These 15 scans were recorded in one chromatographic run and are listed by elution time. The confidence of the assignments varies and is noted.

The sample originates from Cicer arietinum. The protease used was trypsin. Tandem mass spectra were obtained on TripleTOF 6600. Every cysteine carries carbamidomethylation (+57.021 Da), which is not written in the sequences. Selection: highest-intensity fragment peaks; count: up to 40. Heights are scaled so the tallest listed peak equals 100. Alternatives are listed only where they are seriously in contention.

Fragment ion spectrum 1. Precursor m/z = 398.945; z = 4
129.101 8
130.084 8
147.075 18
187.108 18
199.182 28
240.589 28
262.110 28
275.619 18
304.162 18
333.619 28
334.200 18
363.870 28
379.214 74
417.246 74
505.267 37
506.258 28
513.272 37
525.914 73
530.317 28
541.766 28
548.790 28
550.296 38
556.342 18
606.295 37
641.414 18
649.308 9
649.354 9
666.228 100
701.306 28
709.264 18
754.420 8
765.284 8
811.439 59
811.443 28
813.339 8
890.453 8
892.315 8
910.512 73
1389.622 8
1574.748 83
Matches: {"QAHCADVGSHLLER": "99%"}
Fragment matches:
304.162  y2+
417.246  y3+
334.200  y5++
754.420  y6+
811.443  y7+
910.512  y8+
513.272  y9++
548.790  y10++
240.589  b4-NH3++
666.228  b6-NH3+
333.619  b6-NH3++

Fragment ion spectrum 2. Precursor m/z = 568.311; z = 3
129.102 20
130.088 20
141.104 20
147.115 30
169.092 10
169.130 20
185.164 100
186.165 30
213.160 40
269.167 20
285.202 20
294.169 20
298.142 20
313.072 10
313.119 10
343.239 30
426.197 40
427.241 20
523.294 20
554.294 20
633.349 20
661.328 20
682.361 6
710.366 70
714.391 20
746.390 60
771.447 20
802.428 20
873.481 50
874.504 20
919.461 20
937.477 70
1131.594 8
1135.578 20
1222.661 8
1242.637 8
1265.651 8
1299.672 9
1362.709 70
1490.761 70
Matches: not identified

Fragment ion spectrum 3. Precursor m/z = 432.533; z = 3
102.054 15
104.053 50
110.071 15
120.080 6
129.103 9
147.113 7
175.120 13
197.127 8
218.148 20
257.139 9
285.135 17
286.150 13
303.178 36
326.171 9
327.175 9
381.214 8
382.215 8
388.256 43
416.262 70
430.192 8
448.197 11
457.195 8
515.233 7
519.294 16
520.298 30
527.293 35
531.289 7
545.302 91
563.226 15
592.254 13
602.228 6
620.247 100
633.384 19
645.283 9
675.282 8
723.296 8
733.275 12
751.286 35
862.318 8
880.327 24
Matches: {"HFYDGMEIQR": "99%"}
Fragment matches:
175.120  y1+
303.178  y2+
416.262  y3+
545.302  y4+
285.135  b2+
448.197  b3+
563.226  b4+
620.247  b5+
751.286  b6+
880.327  b7+
286.150  y2-NH3+
527.293  y4-H2O+
430.192  b3-H2O+
733.275  b6-H2O+
862.318  b7-H2O+
257.139  a2+
592.254  a5+
723.296  a6+
102.054  imm. E
104.053  imm. M
110.071  imm. H
120.080  imm. F

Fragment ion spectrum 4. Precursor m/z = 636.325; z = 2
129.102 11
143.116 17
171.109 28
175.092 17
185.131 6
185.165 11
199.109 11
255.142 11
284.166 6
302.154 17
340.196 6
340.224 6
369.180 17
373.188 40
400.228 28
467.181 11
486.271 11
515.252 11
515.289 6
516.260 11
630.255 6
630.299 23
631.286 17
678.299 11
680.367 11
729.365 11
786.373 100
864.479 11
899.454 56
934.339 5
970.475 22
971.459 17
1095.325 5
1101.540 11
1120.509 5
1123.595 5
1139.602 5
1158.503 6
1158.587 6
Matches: none found

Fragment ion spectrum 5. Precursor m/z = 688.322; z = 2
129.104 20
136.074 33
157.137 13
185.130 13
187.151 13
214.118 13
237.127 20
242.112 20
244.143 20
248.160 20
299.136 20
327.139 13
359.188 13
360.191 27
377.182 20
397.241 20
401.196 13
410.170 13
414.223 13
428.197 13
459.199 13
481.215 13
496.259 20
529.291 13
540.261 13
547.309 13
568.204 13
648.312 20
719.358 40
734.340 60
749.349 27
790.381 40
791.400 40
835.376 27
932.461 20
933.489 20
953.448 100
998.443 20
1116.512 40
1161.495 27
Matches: {"TGTYYAAVMENR": "90%"}
Fragment matches:
648.312  y5+
790.381  y7+
953.448  y8+
1116.512  y9+
242.112  b3-H2O+
136.074  imm. Y

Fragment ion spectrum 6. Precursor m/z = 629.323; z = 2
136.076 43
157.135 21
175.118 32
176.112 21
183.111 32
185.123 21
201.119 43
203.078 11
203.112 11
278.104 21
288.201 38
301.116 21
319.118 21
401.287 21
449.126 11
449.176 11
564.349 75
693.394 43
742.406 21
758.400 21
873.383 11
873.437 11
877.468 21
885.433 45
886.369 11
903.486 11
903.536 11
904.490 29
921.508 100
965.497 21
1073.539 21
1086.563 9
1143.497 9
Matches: no peptide assigned

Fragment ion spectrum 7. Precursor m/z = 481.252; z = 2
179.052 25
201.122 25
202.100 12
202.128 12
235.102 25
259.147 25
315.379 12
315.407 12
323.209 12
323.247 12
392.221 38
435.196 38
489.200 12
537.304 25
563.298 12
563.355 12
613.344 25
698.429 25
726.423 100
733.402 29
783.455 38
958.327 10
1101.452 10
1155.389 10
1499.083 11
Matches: no reliable match

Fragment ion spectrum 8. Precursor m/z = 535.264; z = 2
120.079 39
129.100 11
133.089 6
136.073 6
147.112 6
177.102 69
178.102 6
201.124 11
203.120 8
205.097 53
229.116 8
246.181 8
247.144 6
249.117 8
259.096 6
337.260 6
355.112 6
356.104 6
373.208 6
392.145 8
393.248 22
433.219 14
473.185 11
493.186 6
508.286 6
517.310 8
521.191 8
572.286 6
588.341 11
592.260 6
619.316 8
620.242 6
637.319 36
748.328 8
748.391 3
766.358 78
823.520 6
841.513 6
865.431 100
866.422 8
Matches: {"GFVEEDFVK": "99%"}
Fragment matches:
147.112  y1+
246.181  y2+
393.248  y3+
637.319  y5+
766.358  y6+
865.431  y7+
433.219  y7++
205.097  b2+
619.316  y5-H2O+
177.102  a2+
201.124  int(VE-CO)
229.116  int(VE)
247.144  int(FV)
392.145  int(EDF)
473.185  int(VEED)
521.191  int(EEDF)
120.079  imm. F

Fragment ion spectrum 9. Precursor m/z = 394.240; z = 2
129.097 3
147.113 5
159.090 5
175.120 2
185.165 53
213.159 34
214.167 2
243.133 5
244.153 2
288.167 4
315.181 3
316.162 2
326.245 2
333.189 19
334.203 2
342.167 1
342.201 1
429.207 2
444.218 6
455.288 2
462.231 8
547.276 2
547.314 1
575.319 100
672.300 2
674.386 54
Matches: {"LVLEASR": "85%", "other": "15%"}
Fragment matches:
175.120  y1+
333.189  y3+
462.231  y4+
575.319  y5+
674.386  y6+
213.159  b2+
326.245  b3+
455.288  b4+
315.181  y3-H2O+
316.162  y3-NH3+
444.218  y4-H2O+
185.165  a2+
243.133  int(LE)
342.201  int(VLE)

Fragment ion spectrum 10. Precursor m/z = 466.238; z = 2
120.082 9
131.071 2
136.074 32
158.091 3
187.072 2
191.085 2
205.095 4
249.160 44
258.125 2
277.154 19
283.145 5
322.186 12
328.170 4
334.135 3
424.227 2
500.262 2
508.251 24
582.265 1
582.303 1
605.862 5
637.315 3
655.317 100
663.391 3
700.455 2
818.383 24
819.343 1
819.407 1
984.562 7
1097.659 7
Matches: {"LYFGEFR": "98%"}
Fragment matches:
322.186  y2+
508.251  y4+
655.317  y5+
818.383  y6+
277.154  b2+
424.227  b3+
158.091  y1-NH3+
637.315  y5-H2O+
249.160  a2+
187.072  int(GE)
205.095  int(FG)
120.082  imm. F
136.074  imm. Y

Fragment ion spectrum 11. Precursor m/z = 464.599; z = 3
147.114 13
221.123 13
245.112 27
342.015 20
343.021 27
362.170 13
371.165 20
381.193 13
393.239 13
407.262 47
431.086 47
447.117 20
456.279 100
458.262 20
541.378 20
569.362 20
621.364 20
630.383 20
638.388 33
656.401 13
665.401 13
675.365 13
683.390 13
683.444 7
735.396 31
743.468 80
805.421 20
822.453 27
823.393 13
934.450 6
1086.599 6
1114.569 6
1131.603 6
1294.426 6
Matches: not identified

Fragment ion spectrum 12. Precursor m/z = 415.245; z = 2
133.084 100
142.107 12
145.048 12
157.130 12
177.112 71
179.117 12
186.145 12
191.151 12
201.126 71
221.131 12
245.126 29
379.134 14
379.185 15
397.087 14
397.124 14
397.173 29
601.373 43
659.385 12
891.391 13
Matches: not identified

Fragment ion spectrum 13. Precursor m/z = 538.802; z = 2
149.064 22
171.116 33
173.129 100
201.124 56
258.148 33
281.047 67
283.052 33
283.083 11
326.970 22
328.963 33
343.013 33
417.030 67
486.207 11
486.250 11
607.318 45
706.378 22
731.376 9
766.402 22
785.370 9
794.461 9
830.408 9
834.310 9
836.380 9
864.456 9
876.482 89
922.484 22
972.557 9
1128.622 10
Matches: {"SIGLVSLMEK": "65%", "other": "35%"}
Fragment matches:
607.318  y5+
706.378  y6+
876.482  y8+
201.124  b2+
258.148  b3+
972.557  y9-NH3+
173.129  a2+

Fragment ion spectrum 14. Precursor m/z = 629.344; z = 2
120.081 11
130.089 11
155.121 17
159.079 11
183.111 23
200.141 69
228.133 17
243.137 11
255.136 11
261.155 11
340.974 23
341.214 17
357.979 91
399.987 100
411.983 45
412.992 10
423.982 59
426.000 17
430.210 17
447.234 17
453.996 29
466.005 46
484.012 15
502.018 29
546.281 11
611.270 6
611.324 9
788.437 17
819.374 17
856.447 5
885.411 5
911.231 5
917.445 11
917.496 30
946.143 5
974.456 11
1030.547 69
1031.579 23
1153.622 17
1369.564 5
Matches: {"NILEEIVWNK": "98%"}
Fragment matches:
261.155  y2+
447.234  y3+
788.437  y6+
1030.547  y8+
228.133  b2+
341.214  b3+
130.089  y1-NH3+
430.210  y3-NH3+
200.141  a2+

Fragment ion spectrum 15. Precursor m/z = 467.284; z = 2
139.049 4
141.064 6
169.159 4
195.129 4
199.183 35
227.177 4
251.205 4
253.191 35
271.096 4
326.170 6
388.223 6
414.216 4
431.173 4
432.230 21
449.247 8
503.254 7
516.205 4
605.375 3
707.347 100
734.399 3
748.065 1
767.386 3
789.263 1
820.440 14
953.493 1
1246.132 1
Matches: none found